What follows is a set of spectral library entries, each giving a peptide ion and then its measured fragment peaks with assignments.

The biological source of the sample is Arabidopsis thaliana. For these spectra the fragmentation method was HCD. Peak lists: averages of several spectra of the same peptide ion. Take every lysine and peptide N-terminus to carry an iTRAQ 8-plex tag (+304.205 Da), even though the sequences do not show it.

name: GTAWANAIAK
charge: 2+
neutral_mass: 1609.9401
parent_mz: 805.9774
peak_mz: [106.833, 106.865, 106.929, 109.284, 109.382, 109.549, 109.582, 109.598, 109.682, 132.165, 133.954, 139.088, 140.747, 140.772, 141.093, 145.100, 145.109, 156.742, 159.091, 159.104, 170.839, 171.234, 178.265, 183.757, 183.818, 183.833, 183.869, 201.185, 203.183, 205.189, 219.194, 221.192, 250.218, 250.274, 250.573, 257.122, 264.668, 305.211, 360.212, 360.313, 360.412, 360.506, 362.228, 376.248, 433.317, 451.313, 463.278, 516.295, 522.357, 534.314, 540.743, 562.992, 586.187, 667.918, 692.390, 720.397, 721.425, 791.437, 905.468, 976.512, 1246.092, 1458.394, 1510.283]
abundance: [21, 14, 14, 11, 14, 17, 61, 14, 17, 10, 12, 14, 32, 14, 16, 17, 14, 11, 21, 13, 11, 22, 9, 13, 10, 33, 25, 100, 50, 39, 38, 24, 22, 13, 9, 12, 10, 14, 16, 77, 21, 13, 39, 14, 11, 36, 20, 20, 18, 50, 10, 30, 15, 15, 21, 31, 14, 21, 34, 32, 13, 14, 13]
ann: [null, null, null, null, null, null, null, null, null, null, null, null, null, null, null, null, null, null, "W immonium", null, null, null, null, null, null, null, null, null, null, null, null, null, null, null, null, "internal ANA", null, "whole tag", null, null, null, null, "b1", null, null, "y1", "b2", "b3-H2O", "y2", "b3", null, null, null, null, "a4", "b4", null, "b5", "b6", "b7", null, null, null]
Confidence in the match: 0.99